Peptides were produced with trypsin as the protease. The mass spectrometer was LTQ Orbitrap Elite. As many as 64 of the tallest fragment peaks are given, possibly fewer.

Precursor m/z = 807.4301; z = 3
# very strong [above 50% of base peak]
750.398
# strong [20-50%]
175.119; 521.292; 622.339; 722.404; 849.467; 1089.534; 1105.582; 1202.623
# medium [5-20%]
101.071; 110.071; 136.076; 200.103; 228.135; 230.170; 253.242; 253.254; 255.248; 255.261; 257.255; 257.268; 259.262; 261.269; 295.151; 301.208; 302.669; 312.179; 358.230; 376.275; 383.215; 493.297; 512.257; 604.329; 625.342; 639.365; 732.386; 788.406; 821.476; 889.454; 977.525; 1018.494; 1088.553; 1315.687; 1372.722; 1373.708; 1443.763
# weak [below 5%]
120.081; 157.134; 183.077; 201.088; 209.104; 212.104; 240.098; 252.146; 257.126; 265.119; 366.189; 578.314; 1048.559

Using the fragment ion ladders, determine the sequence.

The neutral mass of the precursor (m/z 807.4301, 3+) is 2419.268 Da.

y series (read from the C-terminus; start 19.018, water plus a proton):
y1 175.119: +156.101 = R
y2 312.179: +137.060 = H
y3 383.215: +71.036 = A
y4 512.257: +129.042 = E
y5 625.342: +113.085 = L/I
y6 788.406: +163.064 = Y
y7 889.454: +101.048 = T
y8 1018.494: +129.040 = E
y9 1089.534: +71.040 = A
y10 1202.623: +113.089 = L/I
y12 1372.722: +170.099 = a mass that would fit A + V, or G + L/I
y13 1443.763: +71.041 = A
Subtract the last y ion from the whole peptide (MH+): 976.51 = a gap, not read here

b series, reading in from the N-terminus, initial value a proton (1.007):
b1 301.208: +300.201 = A with the terminal +229.16
b2 358.230: +57.022 = G
b3 521.292: +163.062 = Y
b4 622.339: +101.047 = T
b5 750.398: +128.059 = Q
b6 849.467: +99.069 = V
b7 977.525: +128.058 = Q
b8 1048.559: +71.034 = A
b9 1105.582: +57.023 = G

Given the precursor mass, the b ion at 1105.582 and the y ion at 1202.623 break bonds that are 113.08 apart: L/I

Spectrum assigned to [TMT6plex]-AGYTQVQAGLLAETYLEAHR (calc. 2419.270 Da). The steps do not tell L from I, so the letters chosen there are not shown by the ladders.

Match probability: 99%
Peak assignments: Q immonium 101.071; H immonium 110.071; Y immonium 136.076; y1 175.119; int. AE-H2O 183.077; int. QA 200.103; int. AE 201.088; int. AH 209.104; int. QV 228.135; tag ion 230.170; int. QAG 257.126; int. YT 265.119; y2-NH3 295.151; b1 301.208; y2 312.179; b2 358.230; y3-NH3 366.189; y3 383.215; a3 493.297; y4 512.257; b3 521.292; b4-H2O 604.329; b4 622.339; y5 625.342; a5 722.404; b5-H2O 732.386; b5 750.398; y6 788.406; a6 821.476; b6 849.467; y7 889.454; b7 977.525; y8 1018.494; b8 1048.559; b9-NH3 1088.553; y9 1089.534; b9 1105.582; y10 1202.623; y12 1372.722; y13 1443.763